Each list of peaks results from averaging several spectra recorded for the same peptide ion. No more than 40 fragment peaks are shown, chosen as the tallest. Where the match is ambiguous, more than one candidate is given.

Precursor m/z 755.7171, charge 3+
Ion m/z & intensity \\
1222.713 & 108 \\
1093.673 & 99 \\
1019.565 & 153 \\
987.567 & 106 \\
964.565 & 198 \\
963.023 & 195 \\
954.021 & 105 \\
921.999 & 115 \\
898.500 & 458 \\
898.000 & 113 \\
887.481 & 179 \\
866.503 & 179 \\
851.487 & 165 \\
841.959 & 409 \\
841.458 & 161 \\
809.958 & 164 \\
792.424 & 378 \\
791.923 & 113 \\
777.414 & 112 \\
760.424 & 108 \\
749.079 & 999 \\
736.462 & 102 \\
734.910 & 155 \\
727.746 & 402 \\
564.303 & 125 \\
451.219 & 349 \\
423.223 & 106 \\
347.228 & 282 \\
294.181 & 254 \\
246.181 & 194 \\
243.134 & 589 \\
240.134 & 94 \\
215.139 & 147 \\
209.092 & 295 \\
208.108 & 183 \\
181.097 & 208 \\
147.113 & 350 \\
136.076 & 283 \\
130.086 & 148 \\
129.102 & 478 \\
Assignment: YGMAAC(+57.02)AVDNLINALQGKVEK
Match probability: 60%
Could also be: GKENQPAM(+15.99)VRDVAEYMAVLK - 5%; another sequence or form - 35%
Assignments, taking the likeliest candidate: 147.113 y1+, 921.999 y17++, 129.102 y1-H2O+, 130.086 y1-NH3+, 136.076 imm(Y)

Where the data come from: Sampled organism(s): Escherichia coli. The fragments were produced by HCD.